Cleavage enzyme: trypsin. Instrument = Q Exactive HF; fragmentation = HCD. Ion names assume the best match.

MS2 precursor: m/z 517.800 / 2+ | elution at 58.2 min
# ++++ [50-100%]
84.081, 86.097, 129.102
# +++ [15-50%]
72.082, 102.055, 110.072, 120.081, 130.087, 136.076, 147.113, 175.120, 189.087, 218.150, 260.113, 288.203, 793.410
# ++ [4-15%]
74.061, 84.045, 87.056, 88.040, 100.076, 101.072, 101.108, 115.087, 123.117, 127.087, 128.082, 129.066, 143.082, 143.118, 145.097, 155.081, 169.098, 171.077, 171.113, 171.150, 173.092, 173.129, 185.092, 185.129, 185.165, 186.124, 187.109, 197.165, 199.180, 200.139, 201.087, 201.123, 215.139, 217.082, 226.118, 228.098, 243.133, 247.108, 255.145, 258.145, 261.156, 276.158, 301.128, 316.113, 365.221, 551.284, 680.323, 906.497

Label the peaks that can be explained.
147.11 is y1, 218.15 is y2, 365.22 is y3, 551.28 is y5, 680.32 is y6, 793.41 is y7, 906.50 is y8, 129.10 is y1-H2O, 130.09 is y1-NH3, 200.14 is y2-H2O, 201.12 is y2-NH3, 101.11 is a1, 316.11 is internal EAD, 84.05 is immonium E-H2O, 84.08 is immonium K-NH3, 86.10 is immonium L/I, 88.04 is immonium D, 102.06 is immonium E, 120.08 is immonium F

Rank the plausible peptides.
- KLIEADFAK (99%)

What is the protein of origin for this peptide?
Large ribosomal subunit protein uL3 (rpl-3, P50880, Caenorhabditis elegans), residues 144 to 152.

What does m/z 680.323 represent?
m/z 680.323: y6, the last 6 residues (EADFAK), charge 1+.

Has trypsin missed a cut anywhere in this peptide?
1; cleavage was missed after K1.